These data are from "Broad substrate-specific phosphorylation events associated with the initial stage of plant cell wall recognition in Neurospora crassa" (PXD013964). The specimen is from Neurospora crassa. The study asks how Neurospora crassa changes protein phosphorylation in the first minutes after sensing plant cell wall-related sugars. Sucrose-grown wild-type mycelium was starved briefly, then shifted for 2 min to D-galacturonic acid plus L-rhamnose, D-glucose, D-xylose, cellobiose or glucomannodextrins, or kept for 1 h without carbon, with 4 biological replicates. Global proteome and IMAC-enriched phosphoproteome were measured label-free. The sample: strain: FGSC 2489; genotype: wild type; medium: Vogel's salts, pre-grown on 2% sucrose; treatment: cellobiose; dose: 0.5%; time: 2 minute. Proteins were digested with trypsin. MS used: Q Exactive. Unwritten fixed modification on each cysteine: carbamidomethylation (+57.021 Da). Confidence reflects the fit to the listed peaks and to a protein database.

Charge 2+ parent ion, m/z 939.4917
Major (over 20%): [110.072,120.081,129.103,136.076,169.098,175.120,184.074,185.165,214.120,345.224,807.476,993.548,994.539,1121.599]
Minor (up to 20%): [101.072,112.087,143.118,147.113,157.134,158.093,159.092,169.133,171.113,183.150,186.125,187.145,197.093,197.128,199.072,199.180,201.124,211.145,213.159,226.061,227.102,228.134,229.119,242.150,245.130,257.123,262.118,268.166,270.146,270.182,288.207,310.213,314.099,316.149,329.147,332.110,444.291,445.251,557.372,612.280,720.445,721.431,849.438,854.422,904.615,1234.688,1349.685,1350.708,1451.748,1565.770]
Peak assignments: {"101.072": "immonium Q", "112.087": "immonium R-NH3", "136.076": "immonium Y", "143.118": "internal-GI-CO", "158.093": "y1-NH3", "159.092": "immonium W", "171.113": "internal-GI", "175.120": "y1", "185.165": "internal-LV-CO", "186.125": "a2", "197.093": "b2-NH3", "201.124": "internal-DL-CO", "213.159": "internal-LV", "214.120": "b2", "229.119": "internal-DL", "242.150": "internal-LQ", "270.182": "internal-LVG", "288.207": "y2", "314.099": "internal-DTD-H2O", "316.149": "internal-VDT", "329.147": "internal-NVD", "332.110": "internal-DTD", "345.224": "y3", "444.291": "y4", "557.372": "y5", "720.445": "y6", "807.476": "y7", "993.548": "y8", "1121.599": "y9", "1234.688": "y10", "1565.770": "y13"}
Proposed sequence: VNVDTDLQWSYLVGIR 0.99
Modified residues: none | Share of listed intensity explained: 55% | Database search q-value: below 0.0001 | Organism: Neurospora crassa | Order not fixed by the main ion series: V1-N2, D4-D6